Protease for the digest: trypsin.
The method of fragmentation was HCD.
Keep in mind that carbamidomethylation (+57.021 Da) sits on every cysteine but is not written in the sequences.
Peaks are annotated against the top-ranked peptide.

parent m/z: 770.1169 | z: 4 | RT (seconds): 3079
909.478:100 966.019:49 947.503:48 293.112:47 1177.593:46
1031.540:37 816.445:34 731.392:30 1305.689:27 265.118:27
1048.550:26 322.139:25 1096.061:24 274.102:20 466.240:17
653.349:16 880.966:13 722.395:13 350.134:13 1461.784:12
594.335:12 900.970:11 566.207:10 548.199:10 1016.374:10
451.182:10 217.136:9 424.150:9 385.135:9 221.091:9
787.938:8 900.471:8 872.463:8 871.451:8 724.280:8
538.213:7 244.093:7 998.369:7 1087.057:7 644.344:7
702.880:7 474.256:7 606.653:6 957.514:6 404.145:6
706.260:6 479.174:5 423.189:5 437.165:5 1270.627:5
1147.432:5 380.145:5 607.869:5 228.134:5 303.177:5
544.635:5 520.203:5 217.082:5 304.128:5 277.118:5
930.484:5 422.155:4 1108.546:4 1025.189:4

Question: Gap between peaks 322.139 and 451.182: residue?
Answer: The gap is 129.043, which matches glutamate (E), residue mass 129.043.

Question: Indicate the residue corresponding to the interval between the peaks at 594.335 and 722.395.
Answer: The gap equals 128.060 and corresponds to glutamine (Q), which has a residue mass of 128.059.

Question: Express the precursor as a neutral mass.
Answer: 3076.438 Da, obtained as 4 × (m/z − 1.00728).

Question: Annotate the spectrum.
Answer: [(303.177, "y_2"), (466.240, "y_3"), (594.335, "y_4"), (722.395, "y_5"), (947.503, "y_7"), (474.256, "y_7^2"), (1048.550, "y_8"), (1177.593, "y_9"), (1305.689, "y_10"), (653.349, "y_10^2"), (702.880, "y_11^2"), (1461.784, "y_12"), (731.392, "y_12^2"), (787.938, "y_13^2"), (816.445, "y_14^2"), (544.635, "y_14^3"), (880.966, "y_15^2"), (909.478, "y_16^2"), (606.653, "y_16^3"), (966.019, "y_17^2"), (644.344, "y_17^3"), (1031.540, "y_18^2"), (1096.061, "y_19^2"), (1270.627, "y_22^2"), (322.139, "b_3"), (451.182, "b_4"), (538.213, "b_5"), (724.280, "b_7"), (1016.374, "b_9"), (1147.432, "b_10"), (930.484, "y_7-17"), (900.471, "y_16-18^2"), (900.970, "y_16-17^2"), (957.514, "y_17-17^2"), (1087.057, "y_19-18^2"), (304.128, "b_3-18"), (520.203, "b_5-18"), (706.260, "b_7-18"), (998.369, "b_9-18"), (423.189, "a_4"), (217.082, "int(ES)"), (221.091, "int(GY)"), (228.134, "int(GLG)"), (244.093, "int(GEG)"), (265.118, "int(YE-28)"), (274.102, "int(ESG)"), (293.112, "int(YE)"), (350.134, "int(GYE)"), (380.145, "int(YES)"), (404.145, "int(EYE-18)"), (422.155, "int(EYE)"), (424.150, "int(YEM)"), (437.165, "int(GYES)"), (479.174, "int(GEYE)")]

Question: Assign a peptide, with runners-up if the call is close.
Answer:
#1 TGYESGEYEMLGEGLGVKETPQQKYQR 0.99

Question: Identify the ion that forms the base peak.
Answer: m/z 909.478 is y_16^2: the last 16 residues (GEGLGVKETPQQKYQR), charge 2+.

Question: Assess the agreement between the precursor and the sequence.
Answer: The m/z calculates to 770.1185, so the error is -2.0 ppm.

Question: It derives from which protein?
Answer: Dynactin subunit 2 (DCTN2, Q13561), residues 79 to 105.

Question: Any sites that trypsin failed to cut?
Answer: Yes, 2; the enzyme did not cut after K18 and K24.